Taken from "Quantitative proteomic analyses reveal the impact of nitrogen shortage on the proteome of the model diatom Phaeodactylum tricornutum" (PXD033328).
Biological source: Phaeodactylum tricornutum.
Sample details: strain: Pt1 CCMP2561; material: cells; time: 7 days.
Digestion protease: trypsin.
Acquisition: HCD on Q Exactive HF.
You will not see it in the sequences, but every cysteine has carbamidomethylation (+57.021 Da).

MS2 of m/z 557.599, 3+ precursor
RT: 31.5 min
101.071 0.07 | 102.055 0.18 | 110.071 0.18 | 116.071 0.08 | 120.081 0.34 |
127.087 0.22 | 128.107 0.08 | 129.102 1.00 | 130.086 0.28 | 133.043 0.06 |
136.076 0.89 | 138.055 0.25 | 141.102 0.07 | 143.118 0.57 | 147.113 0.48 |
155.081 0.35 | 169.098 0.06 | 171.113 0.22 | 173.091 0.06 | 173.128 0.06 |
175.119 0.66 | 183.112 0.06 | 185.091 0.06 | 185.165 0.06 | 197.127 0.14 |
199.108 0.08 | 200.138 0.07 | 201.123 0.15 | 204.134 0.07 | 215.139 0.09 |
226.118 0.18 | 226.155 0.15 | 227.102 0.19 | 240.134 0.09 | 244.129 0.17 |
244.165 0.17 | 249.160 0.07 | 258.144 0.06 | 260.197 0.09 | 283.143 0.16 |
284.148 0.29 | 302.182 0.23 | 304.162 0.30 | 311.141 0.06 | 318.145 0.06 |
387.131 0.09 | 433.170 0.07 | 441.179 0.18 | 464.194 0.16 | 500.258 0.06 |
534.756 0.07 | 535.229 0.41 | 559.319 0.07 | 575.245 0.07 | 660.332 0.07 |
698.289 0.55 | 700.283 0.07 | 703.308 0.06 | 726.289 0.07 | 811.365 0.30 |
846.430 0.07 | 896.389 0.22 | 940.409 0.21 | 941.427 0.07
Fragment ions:
102.055: imm. E
133.043: imm. C(cam)
136.076: imm. Y
143.118: a2
171.113: b2
175.119: y1
304.162: y2
318.145: internal-PGY
433.170: internal-PGYD
464.194: y3
534.756: y8 2+
535.229: y4
698.289: y5
811.365: y6
940.409: y7
Interpretation: AVPGYDKELYACER
Confidence: 99%
Modified residues: only the fixed ones
Calculated monoisotopic mass: 1669.7770 Da
Share of listed intensity explained: 39%
Cleavages seen: 9 of 13
Observed mass: 1669.775 Da